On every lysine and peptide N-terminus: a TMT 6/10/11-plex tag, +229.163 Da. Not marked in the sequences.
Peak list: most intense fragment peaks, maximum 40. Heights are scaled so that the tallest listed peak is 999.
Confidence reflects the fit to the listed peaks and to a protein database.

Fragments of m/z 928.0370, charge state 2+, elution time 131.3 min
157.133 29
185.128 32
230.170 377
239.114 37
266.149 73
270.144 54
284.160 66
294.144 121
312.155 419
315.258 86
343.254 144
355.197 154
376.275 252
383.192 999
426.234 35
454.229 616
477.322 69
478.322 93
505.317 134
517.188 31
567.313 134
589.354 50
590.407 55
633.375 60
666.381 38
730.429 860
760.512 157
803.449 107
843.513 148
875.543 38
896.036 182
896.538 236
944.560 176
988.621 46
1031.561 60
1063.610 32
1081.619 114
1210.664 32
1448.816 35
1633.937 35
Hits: {"IYM(ox)VDIDGLLTK": "confident, 99%"}
PTMs: oxidation on M3 | Formula: C79[13C]8H145N15[15N]2O24S | Calculated mass: 1854.0578 Da | Error: +0.9 ppm | Intensity explained: 31% | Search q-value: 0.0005 | Protein: Malic enzyme (Men-b, E1JIZ4) | Residues whose order the peaks leave open: Y2-D5, G8-L9
Matched peaks:
ion	m/z
intact tag	230.170
a1	315.258
b1	343.254
y1	376.275
y2	477.322
a2	478.322
b3-CH4SO	589.354
y3	590.407
y5	760.512
b5-CH4SO	803.449
y6	875.543
precursor-CH4SO^2	896.036
precursor-CH4SO^2 M+1	896.538
y7	988.621
b7-CH4SO	1031.561
y11-CH4SO	1448.816

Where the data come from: Organism of origin: Drosophila melanogaster. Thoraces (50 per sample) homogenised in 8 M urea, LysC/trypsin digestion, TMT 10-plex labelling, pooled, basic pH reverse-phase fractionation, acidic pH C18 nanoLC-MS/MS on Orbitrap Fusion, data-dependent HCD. The sample: run type: fraction series; strain: w1118; material: thorax (skeletal muscle), male; mixed conditions: age 1 week and 8 weeks; fraction: 9. Digested with trypsin. Acquisition: HCD on Orbitrap Fusion.